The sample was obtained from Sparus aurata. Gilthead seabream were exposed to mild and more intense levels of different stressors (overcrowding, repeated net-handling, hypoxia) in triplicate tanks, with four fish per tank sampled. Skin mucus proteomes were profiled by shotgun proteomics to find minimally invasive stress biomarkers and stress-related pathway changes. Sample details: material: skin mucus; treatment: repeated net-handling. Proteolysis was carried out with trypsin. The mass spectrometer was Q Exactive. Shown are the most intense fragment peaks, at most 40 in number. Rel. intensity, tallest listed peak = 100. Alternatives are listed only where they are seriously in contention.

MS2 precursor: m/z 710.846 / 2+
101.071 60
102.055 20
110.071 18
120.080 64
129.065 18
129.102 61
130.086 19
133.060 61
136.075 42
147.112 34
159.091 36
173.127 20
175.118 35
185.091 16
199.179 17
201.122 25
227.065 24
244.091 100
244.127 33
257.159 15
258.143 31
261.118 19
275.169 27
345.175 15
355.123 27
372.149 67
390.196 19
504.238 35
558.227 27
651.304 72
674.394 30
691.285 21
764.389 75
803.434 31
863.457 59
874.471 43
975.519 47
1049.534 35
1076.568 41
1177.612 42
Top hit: DQQWVIFNDQK
Match probability: 99%
Matched intensity: 60% | Cleavages seen: 9 of 10 | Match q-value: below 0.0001 | Organism: Sparus aurata | Neutral mass: 1419.677 Da | Stretches of unproven order: D1-Q2
Assignments:
101.071 → imm. Q
120.080 → imm. F
129.102 → y(1)-H2O
130.086 → y(1)-NH3
147.112 → y(1)
159.091 → imm. W
227.065 → b(2)-NH3
244.091 → b(2)
257.159 → y(2)-H2O
258.143 → y(2)-NH3
275.169 → y(2)
355.123 → b(3)-NH3
372.149 → b(3)
390.196 → y(3)
504.238 → y(4)
558.227 → b(4)
651.304 → y(5)
764.389 → y(6)
863.457 → y(7)
1049.534 → y(8)